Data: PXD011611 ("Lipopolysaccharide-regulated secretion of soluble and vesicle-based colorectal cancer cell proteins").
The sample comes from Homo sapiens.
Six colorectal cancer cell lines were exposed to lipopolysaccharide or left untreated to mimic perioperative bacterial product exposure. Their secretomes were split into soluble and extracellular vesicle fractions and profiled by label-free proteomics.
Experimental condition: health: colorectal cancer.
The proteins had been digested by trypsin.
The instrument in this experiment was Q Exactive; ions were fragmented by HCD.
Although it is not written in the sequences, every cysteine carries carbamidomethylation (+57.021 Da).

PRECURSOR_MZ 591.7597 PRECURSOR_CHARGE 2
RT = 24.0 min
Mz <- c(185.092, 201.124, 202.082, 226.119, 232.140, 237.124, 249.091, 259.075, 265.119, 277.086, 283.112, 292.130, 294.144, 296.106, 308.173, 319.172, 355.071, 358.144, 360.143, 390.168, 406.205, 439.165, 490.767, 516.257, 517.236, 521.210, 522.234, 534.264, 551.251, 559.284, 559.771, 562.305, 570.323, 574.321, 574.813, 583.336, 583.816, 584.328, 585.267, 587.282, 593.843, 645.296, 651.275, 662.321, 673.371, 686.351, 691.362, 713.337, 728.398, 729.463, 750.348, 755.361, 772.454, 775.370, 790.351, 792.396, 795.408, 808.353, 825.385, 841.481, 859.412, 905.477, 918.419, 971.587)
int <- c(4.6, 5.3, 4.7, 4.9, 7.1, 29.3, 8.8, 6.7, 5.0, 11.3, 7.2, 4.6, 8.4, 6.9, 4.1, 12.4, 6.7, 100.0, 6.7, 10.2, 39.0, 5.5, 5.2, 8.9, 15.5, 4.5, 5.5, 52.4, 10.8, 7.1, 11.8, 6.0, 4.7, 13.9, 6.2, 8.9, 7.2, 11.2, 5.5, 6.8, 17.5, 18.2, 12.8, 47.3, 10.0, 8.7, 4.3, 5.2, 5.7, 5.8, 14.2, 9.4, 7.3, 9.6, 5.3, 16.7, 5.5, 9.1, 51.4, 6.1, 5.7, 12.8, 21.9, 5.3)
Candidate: (pyro)-QVM(ox)YQQSSGR 90%
Formula: C48H75N15O18S; Calculated mass: 1181.5135 Da; Precursor error: -7.3 ppm; Matched intensity: 48%
Ion assignments:
358.144: b3
534.264: y5
825.385: y7
662.321: y6
406.205: y4
645.296: y6-NH3
517.236: y5-NH3
319.172: y3
808.353: y7-NH3
516.257: y5-H2O
294.144: b3-CH4SO
232.140: y2
585.267: b5-CH4SO
439.165: int. M(ox)YQ
292.130: int. YQ
521.210: b4